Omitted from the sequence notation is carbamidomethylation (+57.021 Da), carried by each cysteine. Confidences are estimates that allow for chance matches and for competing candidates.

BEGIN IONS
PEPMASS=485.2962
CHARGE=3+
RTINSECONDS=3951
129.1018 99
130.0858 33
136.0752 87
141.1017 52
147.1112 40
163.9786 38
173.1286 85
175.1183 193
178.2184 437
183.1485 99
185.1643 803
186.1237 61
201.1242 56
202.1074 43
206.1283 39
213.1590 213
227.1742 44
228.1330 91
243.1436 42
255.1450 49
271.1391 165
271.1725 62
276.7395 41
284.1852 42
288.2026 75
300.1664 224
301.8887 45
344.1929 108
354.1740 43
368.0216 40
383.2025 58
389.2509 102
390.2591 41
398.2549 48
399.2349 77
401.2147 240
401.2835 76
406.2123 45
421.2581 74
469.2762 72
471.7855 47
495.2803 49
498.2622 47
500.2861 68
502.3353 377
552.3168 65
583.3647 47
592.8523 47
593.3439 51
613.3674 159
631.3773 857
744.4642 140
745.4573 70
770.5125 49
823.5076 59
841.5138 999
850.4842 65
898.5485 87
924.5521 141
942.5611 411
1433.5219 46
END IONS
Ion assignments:
mz,ion
175.1183,y1 +R
288.2026,y2 +I
401.2835,y3 +L
502.3353,y4 +T
631.3773,y5 +E
744.4642,y6 +I
841.5138,y7 +P
421.2581,y7(2+)
942.5611,y8 +T
471.7855,y8(2+)
592.8523,y9(2+) +K(+114.04)
213.1590,b2 +LV
613.3674,b5 +GK(+114.04)T
823.5076,b7 +PI
271.1725,y2-17
924.5521,y8-18
185.1643,a2
227.1742,internal LI
300.1664,internal GK(+114.04)
344.1929,internal K(+114.04)T
383.2025,internal GK(+114.04)T-18
399.2349,internal VGK(+114.04)
401.2147,internal GK(+114.04)T
500.2861,internal VGK(+114.04)T
Top hit: LVGK(+114.04)TPIETLIR 0.99
PTMs: a diglycine remnant of ubiquitin on K4 | Precursor mass error: +0.2 ppm | Cleavages seen: 10 of 11 | Measured neutral mass: 1452.867 Da | Order not fixed by the main ion series: L1-V2

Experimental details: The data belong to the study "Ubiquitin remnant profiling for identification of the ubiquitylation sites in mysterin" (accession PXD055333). In terms of species, the sample is from Homo sapiens. Recorded for this sample: strain: HEK293T; material: cells; genotype: mysterin RING finger mutant (H4014N) overexpression; extract: K-ε-GG ubiquitin remnant peptide enrichment. Digestion protease: trypsin. Fragment spectra were generated by HCD and measured on Orbitrap Fusion Lumos.